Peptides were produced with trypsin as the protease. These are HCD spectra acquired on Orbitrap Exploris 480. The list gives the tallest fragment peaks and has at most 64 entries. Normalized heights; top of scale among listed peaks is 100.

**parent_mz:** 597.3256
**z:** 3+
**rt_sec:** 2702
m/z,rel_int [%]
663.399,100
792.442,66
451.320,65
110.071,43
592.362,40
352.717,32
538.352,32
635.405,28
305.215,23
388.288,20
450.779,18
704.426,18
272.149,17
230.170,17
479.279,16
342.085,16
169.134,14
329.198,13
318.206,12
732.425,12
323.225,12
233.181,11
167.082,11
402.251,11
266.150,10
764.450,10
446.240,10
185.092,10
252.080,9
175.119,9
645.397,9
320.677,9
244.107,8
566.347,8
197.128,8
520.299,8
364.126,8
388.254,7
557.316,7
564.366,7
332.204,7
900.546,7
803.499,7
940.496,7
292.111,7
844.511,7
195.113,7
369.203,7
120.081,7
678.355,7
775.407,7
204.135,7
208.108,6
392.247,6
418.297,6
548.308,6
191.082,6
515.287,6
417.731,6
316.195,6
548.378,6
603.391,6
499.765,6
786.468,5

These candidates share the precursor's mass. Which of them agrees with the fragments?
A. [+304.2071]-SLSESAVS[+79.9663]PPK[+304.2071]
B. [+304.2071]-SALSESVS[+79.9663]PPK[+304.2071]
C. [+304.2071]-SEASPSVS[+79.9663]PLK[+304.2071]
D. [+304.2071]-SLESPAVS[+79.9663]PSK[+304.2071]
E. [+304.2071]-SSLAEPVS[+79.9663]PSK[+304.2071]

Option: E; peptide: [+304.2071]-SSLAEPVS[+79.9663]PSK[+304.2071]. b and y ions that find a matching peak: 4 for A, 6 for B, 2 for C, 5 for D and 10 for E.

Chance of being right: 99%
Peak assignments:
int(PS-H2O): 167.082
int(PV-CO): 169.134
int(PS): 185.092
int(PV): 197.128
cleaved tag: 305.215
y3++: 318.206
y4-H3PO4++: 352.717
int(PVS[+79.9663]): 364.126
b1: 392.247
y5-H3PO4++: 402.251
y6-H3PO4++: 450.779
y1: 451.320
b2: 479.279
y6++: 499.765
y2: 538.352
a3: 564.366
b3: 592.362
y3: 635.405
b4: 663.399
y4-H3PO4: 704.426
a5: 764.450
b5: 792.442
y5-H3PO4: 803.499
y6-H3PO4: 900.546